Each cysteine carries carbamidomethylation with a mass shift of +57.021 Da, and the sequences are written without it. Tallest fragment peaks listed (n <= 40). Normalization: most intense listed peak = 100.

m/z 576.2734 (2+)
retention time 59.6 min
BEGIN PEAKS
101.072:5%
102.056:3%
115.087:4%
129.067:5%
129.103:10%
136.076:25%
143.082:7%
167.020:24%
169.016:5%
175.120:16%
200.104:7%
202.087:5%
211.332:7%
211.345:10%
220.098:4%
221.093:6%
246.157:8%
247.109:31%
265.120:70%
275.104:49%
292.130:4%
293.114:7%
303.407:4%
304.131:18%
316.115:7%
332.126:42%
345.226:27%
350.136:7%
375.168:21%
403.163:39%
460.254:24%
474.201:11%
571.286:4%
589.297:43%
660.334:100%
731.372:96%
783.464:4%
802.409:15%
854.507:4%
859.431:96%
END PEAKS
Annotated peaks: y(1) at 175.120; y(2) at 246.157; y(3) at 345.226; y(4) at 460.254; y(5) at 589.297; y(6) at 660.334; y(7) at 731.372; y(8) at 802.409; y(9) at 859.431; b(2) at 293.114; b(3) at 350.136; y(5)-H2O at 571.286; b(2)-H2O at 275.104; b(3)-H2O at 332.126; b(4)-H2O at 403.163; b(5)-H2O at 474.201; a(1) at 102.056; a(2) at 265.120; int. GA-CO at 101.072; int. AA-CO at 115.087; int. GA at 129.067; int. AA at 143.082; int. GAA at 200.104; int. YG at 221.093; int. YGA at 292.130; int. AED at 316.115; imm(Y) at 136.076
Possible sequences: {"EYGAAAEDVAR": "99%"}
PTMs: none
Chemical formula: C48H74N14O19
Theoretical neutral mass: 1150.5255 Da
Matched intensity: 83%
Bond coverage: 9 of 10
Protein match: Dihydrolipoyl dehydrogenase (Dld, Q9VVL7)
Species: Drosophila melanogaster
Observed mass: 1150.532 Da
Stretches of unproven order: E1-Y2

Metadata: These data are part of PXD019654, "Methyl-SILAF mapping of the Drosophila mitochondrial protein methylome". The sample was obtained from Drosophila melanogaster. Digestion enzyme: trypsin. Fragmentation: HCD.